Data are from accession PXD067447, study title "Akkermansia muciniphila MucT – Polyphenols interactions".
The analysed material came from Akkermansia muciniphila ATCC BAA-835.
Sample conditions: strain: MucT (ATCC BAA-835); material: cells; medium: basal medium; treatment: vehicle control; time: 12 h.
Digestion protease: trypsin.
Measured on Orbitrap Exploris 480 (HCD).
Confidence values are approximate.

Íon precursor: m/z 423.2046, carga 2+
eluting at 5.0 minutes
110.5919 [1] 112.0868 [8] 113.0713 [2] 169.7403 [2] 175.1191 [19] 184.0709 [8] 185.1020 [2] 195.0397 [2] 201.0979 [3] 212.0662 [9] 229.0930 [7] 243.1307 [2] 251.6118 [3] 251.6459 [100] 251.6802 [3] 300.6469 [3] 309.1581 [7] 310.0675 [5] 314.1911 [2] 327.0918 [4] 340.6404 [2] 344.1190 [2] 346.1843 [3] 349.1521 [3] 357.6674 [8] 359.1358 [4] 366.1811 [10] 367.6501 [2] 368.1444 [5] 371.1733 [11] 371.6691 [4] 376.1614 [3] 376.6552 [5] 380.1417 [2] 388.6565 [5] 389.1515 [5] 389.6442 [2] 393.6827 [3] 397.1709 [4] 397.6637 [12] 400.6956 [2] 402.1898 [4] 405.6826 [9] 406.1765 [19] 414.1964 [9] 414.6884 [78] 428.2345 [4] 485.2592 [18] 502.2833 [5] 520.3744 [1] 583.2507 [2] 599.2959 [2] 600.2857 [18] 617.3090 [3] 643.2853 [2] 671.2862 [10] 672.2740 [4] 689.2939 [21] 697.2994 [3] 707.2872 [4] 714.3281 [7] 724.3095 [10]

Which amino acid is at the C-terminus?
It is arginine (R).

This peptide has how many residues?
Residue count: 7.

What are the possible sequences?
NNDGNRR [0.95]

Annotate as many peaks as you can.
112.0868 imm. R-NH3; 175.1191 y1; 201.0979 a2; 212.0662 b2-NH3; 229.0930 b2; 243.1307 y4-NH3 2+; 251.6459 y4 2+; 300.6469 y5-NH3 2+; 309.1581 y5 2+; 314.1911 y2-NH3; 327.0918 b3-NH3; 344.1190 b3; 357.6674 y6-NH3 2+; 366.1811 y6 2+; 414.1964 precursor-H2O 2+; 414.6884 precursor-NH3 2+; 428.2345 y3-NH3; 485.2592 y4-NH3; 502.2833 y4; 599.2959 y5-H2O; 600.2857 y5-NH3; 617.3090 y5; 671.2862 b6; 714.3281 y6-NH3